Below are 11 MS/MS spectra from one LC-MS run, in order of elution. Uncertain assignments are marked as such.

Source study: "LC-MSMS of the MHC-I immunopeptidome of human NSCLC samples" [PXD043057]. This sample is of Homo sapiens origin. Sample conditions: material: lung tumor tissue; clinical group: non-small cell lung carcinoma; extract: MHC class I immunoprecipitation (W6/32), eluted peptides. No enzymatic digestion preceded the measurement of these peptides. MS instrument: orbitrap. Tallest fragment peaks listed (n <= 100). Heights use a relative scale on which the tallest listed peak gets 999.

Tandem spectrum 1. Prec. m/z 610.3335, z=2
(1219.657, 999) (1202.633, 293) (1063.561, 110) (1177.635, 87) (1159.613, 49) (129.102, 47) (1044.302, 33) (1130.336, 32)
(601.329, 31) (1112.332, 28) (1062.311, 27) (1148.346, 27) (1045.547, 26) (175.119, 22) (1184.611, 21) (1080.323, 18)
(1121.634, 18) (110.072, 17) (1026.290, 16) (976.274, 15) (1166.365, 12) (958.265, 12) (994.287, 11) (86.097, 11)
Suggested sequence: RRMGPPVGGHR
ID confidence: about even, 60%
Close rivals: something else, about even, 40%
Matched peaks: 175.119 is y1, 1063.561 is y10, 1045.547 is b10, 601.329 is precursor-H2O++, 1219.657 is precursor, 110.072 is imm H

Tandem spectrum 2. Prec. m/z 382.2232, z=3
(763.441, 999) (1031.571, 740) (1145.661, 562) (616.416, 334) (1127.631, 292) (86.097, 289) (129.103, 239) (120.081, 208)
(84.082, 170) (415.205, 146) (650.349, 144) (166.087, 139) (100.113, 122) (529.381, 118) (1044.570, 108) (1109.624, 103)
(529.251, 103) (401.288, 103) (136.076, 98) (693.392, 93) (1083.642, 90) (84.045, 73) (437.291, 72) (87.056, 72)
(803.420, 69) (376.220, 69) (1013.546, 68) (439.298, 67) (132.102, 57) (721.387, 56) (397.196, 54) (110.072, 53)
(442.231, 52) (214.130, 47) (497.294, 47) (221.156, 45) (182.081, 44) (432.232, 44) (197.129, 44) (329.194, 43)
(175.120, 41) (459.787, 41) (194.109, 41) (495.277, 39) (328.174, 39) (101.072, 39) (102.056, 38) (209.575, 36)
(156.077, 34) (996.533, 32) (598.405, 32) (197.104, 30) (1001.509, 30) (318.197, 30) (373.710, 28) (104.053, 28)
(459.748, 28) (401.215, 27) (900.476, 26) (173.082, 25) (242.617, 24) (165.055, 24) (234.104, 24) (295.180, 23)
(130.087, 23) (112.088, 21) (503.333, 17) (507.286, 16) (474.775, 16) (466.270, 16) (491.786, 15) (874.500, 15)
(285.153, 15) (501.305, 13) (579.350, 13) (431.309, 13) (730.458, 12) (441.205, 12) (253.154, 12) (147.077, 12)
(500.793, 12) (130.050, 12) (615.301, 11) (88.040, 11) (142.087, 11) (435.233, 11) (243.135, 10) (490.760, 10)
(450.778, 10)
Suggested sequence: GRNSNSKRLL
ID confidence: almost certain, 99%
Matched peaks: 132.102 is y1, 401.288 is y3, 529.381 is y4, 616.416 is y5, 730.458 is y6, 466.270 is y8++, 214.130 is b2, 328.174 is b3, 415.205 is b4, 529.251 is b5, 900.476 is b8, 507.286 is b9++, 598.405 is y5-H2O, 197.104 is b2-NH3, 156.077 is b3-NH3++, 397.196 is b4-H2O, 442.231 is b8-NH3++, 996.533 is b9-NH3, 376.220 is precursor-H2O+++, 84.082 is imm K-NH3, 86.097 is imm L/I, 87.056 is imm N, 112.088 is imm R-NH3

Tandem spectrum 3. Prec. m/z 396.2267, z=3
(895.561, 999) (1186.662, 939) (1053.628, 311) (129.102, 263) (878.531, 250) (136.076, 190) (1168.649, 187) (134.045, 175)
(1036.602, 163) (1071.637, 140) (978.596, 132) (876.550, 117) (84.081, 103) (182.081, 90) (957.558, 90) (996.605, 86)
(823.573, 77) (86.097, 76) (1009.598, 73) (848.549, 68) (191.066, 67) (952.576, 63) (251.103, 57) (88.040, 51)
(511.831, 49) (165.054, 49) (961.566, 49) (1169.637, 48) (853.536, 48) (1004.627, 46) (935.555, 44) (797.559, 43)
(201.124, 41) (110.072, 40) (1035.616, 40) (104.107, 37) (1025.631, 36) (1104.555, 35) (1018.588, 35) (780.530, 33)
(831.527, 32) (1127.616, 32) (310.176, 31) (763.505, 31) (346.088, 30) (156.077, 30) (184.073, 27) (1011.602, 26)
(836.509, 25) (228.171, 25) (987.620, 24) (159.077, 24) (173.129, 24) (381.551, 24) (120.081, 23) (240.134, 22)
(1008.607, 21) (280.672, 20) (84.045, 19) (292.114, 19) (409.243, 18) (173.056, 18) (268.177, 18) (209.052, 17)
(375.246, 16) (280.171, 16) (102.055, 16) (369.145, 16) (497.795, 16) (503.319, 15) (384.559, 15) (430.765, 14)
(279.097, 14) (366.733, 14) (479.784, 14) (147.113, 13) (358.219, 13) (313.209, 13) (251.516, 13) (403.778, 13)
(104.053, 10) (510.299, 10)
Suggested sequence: RRVRLVDTGD
ID confidence: almost certain, 99%
Matched peaks: 134.045 is y1, 191.066 is y2, 292.114 is y3, 313.209 is b2, 780.530 is b6, 895.561 is b7, 996.605 is b8, 1053.628 is b9, 173.056 is y2-H2O, 763.505 is b6-NH3, 878.531 is b7-NH3, 978.596 is b8-H2O, 1035.616 is b9-H2O, 1036.602 is b9-NH3, 1025.631 is a9, 1186.662 is precursor, 86.097 is imm L/I, 88.040 is imm D

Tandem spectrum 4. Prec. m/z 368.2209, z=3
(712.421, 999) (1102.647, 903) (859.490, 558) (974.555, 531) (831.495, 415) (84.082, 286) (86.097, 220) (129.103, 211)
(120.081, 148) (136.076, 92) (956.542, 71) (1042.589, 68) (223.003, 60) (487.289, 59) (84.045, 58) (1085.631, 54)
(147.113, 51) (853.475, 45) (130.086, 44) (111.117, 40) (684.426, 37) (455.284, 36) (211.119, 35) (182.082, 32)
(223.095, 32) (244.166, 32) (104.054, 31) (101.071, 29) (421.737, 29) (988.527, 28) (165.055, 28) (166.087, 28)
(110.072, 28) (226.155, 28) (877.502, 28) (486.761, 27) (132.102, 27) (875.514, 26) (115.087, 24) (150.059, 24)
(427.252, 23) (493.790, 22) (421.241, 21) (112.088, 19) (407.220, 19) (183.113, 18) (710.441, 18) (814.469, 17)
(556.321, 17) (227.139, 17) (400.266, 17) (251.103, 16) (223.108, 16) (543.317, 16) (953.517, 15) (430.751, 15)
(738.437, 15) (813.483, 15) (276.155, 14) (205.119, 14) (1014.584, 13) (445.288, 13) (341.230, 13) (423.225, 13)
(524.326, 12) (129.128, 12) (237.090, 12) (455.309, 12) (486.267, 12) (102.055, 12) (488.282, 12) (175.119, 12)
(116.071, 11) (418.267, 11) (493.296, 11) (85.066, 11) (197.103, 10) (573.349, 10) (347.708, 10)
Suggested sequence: ARLSQRFPK
ID confidence: almost certain, 99%
Matched peaks: 147.113 is y1, 244.166 is y2, 875.514 is y7, 341.230 is b3, 556.321 is b5, 712.421 is b6, 859.490 is b7, 956.542 is b8, 129.103 is y1-H2O, 130.086 is y1-NH3, 226.155 is y2-H2O, 227.139 is y2-NH3, 1014.584 is y8-NH3, 211.119 is b2-NH3, 347.708 is b6-H2O++, 421.241 is b7-H2O++, 421.737 is b7-NH3++, 684.426 is a6, 831.495 is a7, 1102.647 is precursor, 84.045 is imm Q-NH3, 84.082 is imm K-NH3, 86.097 is imm L/I, 101.071 is imm Q, 112.088 is imm R-NH3, 120.081 is imm F

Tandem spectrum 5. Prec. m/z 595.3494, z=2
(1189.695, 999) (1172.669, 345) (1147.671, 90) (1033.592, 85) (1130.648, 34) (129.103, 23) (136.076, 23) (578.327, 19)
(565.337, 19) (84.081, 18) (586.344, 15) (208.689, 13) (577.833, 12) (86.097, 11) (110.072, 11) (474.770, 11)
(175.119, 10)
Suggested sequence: RRPSQKVYR
ID confidence: highly likely, 90%
Matched peaks: 175.119 is y1, 565.337 is y4, 1033.592 is y8, 586.344 is precursor-H2O++, 1189.695 is precursor, 84.081 is imm K-NH3, 136.076 is imm Y

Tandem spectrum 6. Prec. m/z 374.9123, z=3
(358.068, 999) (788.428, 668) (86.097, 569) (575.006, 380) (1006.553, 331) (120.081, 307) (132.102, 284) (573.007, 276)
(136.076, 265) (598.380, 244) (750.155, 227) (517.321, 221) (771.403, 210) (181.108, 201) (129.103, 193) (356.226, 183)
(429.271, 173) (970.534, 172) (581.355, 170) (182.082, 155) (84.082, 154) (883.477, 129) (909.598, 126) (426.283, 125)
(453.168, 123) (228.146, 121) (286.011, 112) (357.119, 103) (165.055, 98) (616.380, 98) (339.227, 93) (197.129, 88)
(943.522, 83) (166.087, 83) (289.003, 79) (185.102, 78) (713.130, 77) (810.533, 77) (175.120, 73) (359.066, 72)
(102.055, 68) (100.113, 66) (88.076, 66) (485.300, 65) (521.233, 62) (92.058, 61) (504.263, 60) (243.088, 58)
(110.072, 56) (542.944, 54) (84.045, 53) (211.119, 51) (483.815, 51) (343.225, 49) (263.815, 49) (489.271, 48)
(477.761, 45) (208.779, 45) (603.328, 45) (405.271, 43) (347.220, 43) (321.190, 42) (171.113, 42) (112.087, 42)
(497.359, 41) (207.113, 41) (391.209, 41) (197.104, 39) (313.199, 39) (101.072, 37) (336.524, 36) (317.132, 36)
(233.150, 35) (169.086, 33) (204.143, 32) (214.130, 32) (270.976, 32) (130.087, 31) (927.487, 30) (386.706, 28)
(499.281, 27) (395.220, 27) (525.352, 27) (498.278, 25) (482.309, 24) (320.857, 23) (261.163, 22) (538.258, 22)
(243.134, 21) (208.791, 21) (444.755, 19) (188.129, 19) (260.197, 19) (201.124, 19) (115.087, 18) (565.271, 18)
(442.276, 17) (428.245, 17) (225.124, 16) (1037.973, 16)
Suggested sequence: GRVLVPGIRR
ID confidence: highly likely, 90%
Matched peaks: 175.120 is y1, 598.380 is y5, 810.533 is y7, 909.598 is y8, 214.130 is b2, 313.199 is b3, 426.283 is b4, 525.352 is b5, 581.355 is y5-NH3, 197.104 is b2-NH3, 497.359 is a5, 86.097 is imm L/I, 112.087 is imm R-NH3

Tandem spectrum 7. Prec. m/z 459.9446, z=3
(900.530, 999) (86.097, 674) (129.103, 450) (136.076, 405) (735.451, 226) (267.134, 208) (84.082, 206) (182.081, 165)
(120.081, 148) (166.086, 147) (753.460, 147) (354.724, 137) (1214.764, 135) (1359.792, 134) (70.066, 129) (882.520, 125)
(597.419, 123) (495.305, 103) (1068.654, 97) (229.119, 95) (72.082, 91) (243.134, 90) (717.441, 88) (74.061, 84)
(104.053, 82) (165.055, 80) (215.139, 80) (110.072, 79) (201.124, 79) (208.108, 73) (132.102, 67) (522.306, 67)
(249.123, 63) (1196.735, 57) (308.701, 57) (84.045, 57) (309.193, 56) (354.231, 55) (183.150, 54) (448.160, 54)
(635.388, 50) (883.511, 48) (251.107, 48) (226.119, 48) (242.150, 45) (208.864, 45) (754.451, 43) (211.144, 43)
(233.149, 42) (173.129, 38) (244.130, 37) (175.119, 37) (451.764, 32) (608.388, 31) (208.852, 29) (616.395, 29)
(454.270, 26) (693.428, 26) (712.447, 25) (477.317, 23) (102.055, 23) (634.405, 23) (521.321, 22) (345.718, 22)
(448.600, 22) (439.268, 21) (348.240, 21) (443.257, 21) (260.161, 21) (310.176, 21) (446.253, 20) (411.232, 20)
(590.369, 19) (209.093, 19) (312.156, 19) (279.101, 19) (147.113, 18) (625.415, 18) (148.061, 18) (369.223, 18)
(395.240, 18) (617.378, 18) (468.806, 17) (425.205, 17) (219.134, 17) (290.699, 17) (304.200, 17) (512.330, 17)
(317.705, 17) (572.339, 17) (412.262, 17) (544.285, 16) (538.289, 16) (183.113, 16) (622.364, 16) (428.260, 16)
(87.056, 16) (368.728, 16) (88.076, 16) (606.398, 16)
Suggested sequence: KRINLSKIDKY
ID confidence: almost certain, 99%
Matched peaks: 182.081 is y1, 310.176 is y2, 425.205 is y3, 538.289 is y4, 512.330 is b4, 625.415 is b5, 712.447 is b6, 477.317 is b8++, 1068.654 is b9, 495.305 is b4-NH3, 608.388 is b5-NH3, 412.262 is b7-NH3++, 468.806 is b8-NH3++, 590.369 is b10-NH3++, 597.419 is a5, 454.270 is precursor-NH3+++, 84.082 is imm K-NH3, 86.097 is imm L/I, 87.056 is imm N, 136.076 is imm Y

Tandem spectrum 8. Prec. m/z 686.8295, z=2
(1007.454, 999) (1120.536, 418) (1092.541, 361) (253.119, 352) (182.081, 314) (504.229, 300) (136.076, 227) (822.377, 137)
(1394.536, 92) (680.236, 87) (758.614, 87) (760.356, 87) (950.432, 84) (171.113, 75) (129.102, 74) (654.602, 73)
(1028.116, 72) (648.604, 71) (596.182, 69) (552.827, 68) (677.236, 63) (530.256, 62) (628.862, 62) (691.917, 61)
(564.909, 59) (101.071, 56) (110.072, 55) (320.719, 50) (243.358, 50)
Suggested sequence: YREASSQQGLAY
ID confidence: highly likely, 90%
Matched peaks: 182.081 is y1, 253.119 is y2, 822.377 is b7, 950.432 is b8, 1007.454 is b9, 504.229 is b9++, 1120.536 is b10, 1092.541 is a10, 171.113 is internal GL, 101.071 is imm Q, 136.076 is imm Y

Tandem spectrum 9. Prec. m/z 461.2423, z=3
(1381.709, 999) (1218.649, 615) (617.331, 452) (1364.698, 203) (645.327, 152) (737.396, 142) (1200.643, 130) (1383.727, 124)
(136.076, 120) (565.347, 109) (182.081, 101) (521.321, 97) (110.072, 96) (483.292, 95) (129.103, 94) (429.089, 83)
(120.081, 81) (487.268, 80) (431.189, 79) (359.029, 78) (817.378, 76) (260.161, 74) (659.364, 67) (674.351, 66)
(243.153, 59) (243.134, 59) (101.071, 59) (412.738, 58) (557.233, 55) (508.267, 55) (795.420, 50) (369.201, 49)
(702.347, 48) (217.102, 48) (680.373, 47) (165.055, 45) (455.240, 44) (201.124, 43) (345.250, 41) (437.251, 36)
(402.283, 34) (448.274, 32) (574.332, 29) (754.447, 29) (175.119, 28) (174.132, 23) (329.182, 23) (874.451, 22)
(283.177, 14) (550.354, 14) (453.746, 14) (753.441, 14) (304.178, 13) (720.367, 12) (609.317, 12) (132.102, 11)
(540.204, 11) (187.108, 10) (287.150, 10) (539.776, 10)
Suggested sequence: FRFGHGDKVRY
ID confidence: almost certain, 99%
Matched peaks: 182.081 is y1, 437.251 is y3, 565.347 is y4, 283.177 is y4++, 680.373 is y5, 737.396 is y6, 369.201 is y6++, 874.451 is y7, 539.776 is y9++, 304.178 is b2, 508.267 is b4, 645.327 is b5, 702.347 is b6, 817.378 is b7, 1200.643 is b10, 720.367 is y6-NH3, 609.317 is y10-NH3++, 287.150 is b2-NH3, 617.331 is a5, 674.351 is a6, 455.240 is precursor-H2O+++, 1381.709 is precursor, 110.072 is imm H, 120.081 is imm F, 136.076 is imm Y

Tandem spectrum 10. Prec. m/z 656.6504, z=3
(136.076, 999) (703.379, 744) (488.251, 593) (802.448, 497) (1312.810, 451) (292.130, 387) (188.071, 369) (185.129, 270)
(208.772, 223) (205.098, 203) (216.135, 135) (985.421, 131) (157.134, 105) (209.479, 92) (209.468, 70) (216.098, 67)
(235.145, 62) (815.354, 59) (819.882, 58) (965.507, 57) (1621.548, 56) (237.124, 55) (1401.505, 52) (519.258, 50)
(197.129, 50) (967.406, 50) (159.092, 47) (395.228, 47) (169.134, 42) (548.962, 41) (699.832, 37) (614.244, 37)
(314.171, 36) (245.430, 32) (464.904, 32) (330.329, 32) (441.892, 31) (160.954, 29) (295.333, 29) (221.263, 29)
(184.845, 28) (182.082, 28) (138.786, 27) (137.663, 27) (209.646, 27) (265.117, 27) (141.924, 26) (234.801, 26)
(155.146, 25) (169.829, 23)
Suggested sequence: LAEDGGTGGGSTYVSKPVSW
ID confidence: highly likely, 90%
Matched peaks: 205.098 is y1, 292.130 is y2, 488.251 is y4, 703.379 is y6, 802.448 is y7, 965.507 is y8, 185.129 is b2, 314.171 is b3, 815.354 is b10, 985.421 is b12-H2O, 157.134 is a2, 169.134 is internal PV-CO, 197.129 is internal PV, 216.098 is internal GGT, 216.135 is internal SK, 237.124 is internal TY-CO, 265.117 is internal TY, 136.076 is imm Y, 159.092 is imm W

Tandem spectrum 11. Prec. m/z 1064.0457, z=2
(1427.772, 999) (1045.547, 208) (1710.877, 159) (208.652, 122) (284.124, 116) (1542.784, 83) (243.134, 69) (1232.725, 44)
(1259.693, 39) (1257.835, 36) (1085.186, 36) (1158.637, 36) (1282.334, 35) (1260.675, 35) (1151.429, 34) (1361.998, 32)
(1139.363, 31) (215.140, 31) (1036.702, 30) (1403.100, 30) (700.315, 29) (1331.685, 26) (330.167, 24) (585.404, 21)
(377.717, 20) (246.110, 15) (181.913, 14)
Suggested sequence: LESSPADPATLSEDEARLLL
ID confidence: highly likely, 90%
Matched peaks: 585.404 is y5, 1045.547 is y9, 1158.637 is y10, 1259.693 is y11, 1427.772 is y13, 1542.784 is y14, 1710.877 is y16, 243.134 is b2, 330.167 is b3, 700.315 is b7, 215.140 is a2, 284.124 is internal PAD